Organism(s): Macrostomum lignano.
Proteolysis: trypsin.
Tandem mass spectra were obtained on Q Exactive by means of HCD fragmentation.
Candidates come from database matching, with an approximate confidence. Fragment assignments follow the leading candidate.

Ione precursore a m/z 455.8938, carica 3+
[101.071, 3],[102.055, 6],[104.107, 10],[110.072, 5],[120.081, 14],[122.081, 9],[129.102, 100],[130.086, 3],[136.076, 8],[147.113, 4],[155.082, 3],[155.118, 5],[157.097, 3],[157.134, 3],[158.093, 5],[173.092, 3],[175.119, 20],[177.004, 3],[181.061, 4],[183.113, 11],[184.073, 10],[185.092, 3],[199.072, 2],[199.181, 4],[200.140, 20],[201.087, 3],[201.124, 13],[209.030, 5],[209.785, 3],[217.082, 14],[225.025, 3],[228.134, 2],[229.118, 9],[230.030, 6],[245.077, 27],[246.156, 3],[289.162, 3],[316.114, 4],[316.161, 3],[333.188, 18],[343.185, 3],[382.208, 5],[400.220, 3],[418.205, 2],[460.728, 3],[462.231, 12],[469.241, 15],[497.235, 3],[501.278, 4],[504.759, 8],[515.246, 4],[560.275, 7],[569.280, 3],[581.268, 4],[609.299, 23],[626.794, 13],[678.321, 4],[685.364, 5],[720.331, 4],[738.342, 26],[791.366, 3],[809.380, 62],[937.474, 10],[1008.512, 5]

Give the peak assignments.
102.055 E immonium
120.081 F immonium
158.093 y1-NH3
173.092 internal EA-CO
175.119 y1
199.072 internal ES-H2O
200.140 internal AK
201.087 internal EA
201.124 a2
217.082 internal ES
229.118 b2
245.077 internal DE
246.156 y2
316.114 internal DEA
316.161 y3-NH3
333.188 y3
400.220 internal EAKA
460.728 y8-NH3++
462.231 y4
469.241 y8++
504.759 y9++
560.275 y10-H2O++
569.280 y10++
609.299 y5
626.794 y11++
720.331 y6-H2O
738.342 y6
791.366 y7-H2O
809.380 y7
937.474 y8
1008.512 y9

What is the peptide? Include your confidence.
IDEAKAEFESAR - very strong

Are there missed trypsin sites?
The chain stayed uncut after K5, which makes 1.